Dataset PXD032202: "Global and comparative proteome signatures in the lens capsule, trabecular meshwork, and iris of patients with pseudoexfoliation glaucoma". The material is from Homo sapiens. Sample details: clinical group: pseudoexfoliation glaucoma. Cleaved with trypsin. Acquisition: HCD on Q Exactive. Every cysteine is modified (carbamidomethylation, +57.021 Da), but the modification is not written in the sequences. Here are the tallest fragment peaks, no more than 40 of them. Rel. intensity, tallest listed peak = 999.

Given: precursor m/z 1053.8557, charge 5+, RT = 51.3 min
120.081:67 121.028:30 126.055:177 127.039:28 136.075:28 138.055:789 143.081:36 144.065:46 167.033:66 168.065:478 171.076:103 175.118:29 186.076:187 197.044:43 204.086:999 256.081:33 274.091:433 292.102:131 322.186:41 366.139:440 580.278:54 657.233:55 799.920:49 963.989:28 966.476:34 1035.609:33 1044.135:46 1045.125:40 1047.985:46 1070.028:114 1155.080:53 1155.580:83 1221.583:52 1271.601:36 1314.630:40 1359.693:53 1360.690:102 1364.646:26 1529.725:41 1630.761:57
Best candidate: unassigned
Observed mass: 5264.242 Da